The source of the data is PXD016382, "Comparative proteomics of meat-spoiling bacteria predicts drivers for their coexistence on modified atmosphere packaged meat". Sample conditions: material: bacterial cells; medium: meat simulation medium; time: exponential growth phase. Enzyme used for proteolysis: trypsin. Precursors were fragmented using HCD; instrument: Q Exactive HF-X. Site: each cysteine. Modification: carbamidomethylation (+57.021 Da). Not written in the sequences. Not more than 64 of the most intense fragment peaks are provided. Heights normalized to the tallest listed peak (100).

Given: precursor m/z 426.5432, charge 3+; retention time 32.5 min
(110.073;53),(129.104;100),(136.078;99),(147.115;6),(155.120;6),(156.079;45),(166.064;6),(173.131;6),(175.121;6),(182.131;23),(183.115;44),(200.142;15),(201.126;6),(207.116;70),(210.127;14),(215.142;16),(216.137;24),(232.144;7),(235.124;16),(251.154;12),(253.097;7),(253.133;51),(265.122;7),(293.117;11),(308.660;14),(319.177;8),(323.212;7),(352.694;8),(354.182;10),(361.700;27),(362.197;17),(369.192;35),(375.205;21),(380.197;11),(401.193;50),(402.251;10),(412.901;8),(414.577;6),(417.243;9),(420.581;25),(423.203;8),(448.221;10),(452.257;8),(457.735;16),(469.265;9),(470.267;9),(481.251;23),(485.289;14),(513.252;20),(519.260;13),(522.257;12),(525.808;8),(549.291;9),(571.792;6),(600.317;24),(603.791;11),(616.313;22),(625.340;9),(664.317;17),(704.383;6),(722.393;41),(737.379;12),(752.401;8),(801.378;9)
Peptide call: AYEIHDM(ox)GIGR (confidence 99%)
Modifications: oxidation on M7; Mass error: +16.2 ppm; Matched intensity: 40%; Bond coverage: 9 of 10; Source protein: Alkyl hydroperoxide reductase C (ahpC, A0A2R8A3S0); Location: 133-143; Precursor neutral mass: 1276.608 Da; Order taken from the database: G8-I9
Peak labels:
(110.073;53) "immonium H",(129.104;100) "?",(136.078;99) "immonium Y",(147.115;6) "?",(155.120;6) "?",(156.079;45) "?",(166.064;6) "?",(173.131;6) "?",(175.121;6) "y1",(182.131;23) "?",(183.115;44) "?",(200.142;15) "?",(201.126;6) "?",(207.116;70) "a2",(210.127;14) "?",(215.142;16) "?",(216.137;24) "?",(232.144;7) "y2",(235.124;16) "?",(251.154;12) "?",(253.097;7) "?",(253.133;51) "?",(265.122;7) "?",(293.117;11) "?",(308.660;14) "?",(319.177;8) "?",(323.212;7) "?",(352.694;8) "?",(354.182;10) "?",(361.700;27) "?",(362.197;17) "?",(369.192;35) "y7-CH4SO 2+",(375.205;21) "?",(380.197;11) "int. EIH",(401.193;50) "y7 2+",(402.251;10) "y4",(412.901;8) "?",(414.577;6) "?",(417.243;9) "?",(420.581;25) "?",(423.203;8) "?",(448.221;10) "?",(452.257;8) "?",(457.735;16) "y8 2+",(469.265;9) "?",(470.267;9) "?",(481.251;23) "?",(485.289;14) "y5-CH4SO",(513.252;20) "y9-H2O 2+",(519.260;13) "?",(522.257;12) "y9 2+",(525.808;8) "?",(549.291;9) "y5",(571.792;6) "y10-CH4SO 2+",(600.317;24) "y6-CH4SO",(603.791;11) "y10 2+",(616.313;22) "?",(625.340;9) "?",(664.317;17) "y6",(704.383;6) "?",(722.393;41) "?",(737.379;12) "y7-CH4SO",(752.401;8) "?",(801.378;9) "y7"